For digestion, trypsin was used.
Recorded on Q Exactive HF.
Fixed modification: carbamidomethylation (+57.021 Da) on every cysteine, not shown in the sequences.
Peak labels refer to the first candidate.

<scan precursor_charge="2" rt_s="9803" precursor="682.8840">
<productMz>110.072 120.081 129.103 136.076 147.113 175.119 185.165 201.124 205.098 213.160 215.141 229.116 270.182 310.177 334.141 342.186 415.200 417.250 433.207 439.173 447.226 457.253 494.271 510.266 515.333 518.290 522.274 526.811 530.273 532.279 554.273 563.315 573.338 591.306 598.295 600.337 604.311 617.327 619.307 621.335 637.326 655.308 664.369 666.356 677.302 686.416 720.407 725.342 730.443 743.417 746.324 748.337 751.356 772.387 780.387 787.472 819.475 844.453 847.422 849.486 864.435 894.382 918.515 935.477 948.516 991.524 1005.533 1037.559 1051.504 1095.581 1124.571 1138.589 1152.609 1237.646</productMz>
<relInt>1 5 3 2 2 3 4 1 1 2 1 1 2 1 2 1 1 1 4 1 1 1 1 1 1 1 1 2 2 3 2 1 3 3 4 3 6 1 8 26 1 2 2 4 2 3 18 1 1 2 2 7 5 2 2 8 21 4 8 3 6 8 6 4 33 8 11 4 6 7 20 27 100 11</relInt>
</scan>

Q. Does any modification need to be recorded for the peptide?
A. No, none.

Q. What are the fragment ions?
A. 175.119 (y1) | 621.335 (y5) | 720.407 (y6) | 819.475 (y7) | 948.516 (y8) | 1095.581 (y9) | 1152.609 (y10) | 213.160 (b2) | 270.182 (b3) | 417.250 (b4) | 604.311 (y5-NH3) | 185.165 (a2) | 205.098 (internal-GF) | 334.141 (internal-GFE) | 433.207 (internal-VGFE) | 447.226 (internal-VPYS) | 120.081 (imm F) | 136.076 (imm Y)

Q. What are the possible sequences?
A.
  IVGFEVVPYSVR, probability 99%

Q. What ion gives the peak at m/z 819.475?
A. That peak, m/z 819.475, is y7: the last 7 residues (VVPYSVR), charge 1+.